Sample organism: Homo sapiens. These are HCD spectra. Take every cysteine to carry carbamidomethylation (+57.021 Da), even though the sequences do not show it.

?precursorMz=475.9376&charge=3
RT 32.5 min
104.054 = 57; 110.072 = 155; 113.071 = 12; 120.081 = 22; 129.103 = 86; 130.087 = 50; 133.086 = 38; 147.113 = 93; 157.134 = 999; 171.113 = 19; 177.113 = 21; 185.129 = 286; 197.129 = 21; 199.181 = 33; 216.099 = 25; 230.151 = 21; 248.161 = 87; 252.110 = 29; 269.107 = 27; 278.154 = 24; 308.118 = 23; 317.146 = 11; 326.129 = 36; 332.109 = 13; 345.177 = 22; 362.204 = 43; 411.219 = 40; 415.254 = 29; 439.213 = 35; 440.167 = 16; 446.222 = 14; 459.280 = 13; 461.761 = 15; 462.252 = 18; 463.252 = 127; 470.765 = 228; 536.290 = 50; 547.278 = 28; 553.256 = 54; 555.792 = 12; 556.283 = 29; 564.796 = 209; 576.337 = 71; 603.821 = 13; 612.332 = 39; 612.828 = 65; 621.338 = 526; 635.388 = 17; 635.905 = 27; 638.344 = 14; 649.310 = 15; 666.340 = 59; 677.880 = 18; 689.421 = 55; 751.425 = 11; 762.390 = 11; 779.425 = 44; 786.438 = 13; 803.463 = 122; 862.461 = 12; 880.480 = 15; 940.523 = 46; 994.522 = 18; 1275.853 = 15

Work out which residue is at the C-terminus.
Lysine [K].

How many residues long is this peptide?
Residues: 13.

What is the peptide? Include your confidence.
  AILGMHNLITNTK, 99%

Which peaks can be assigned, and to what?
104.054 M immonium
110.072 H immonium
129.103 y1-H2O
130.087 y1-NH3
147.113 y1
157.134 a2
171.113 int(LG)
185.129 b2
216.099 int(TN)
230.151 y2-H2O
248.161 y2
252.110 int(HN)
269.107 int(MH)
317.146 int(TNT)
326.129 int(GMH)
345.177 y3-NH3
362.204 y3
439.213 int(LGMH)
446.222 y4-NH3
461.761 y8-H2O^2+
462.252 y8-NH3^2+
463.252 y4
470.765 y8^2+
536.290 y9^2+
555.792 y10-H2O^2+
556.283 y10-NH3^2+
564.796 y10^2+
576.337 y5
612.332 y11-H2O^2+
612.828 y11-NH3^2+
621.338 y11^2+
677.880 y12^2+
689.421 y6
786.438 y7-NH3
803.463 y7
940.523 y8

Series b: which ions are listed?
b2.

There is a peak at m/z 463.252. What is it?
The identity of the m/z 463.252 peak is y4: the last 4 residues (TNTK), charge 1+.

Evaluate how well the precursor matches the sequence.
Taking 475.9343 as the calculated m/z, the error equals +7.0 ppm.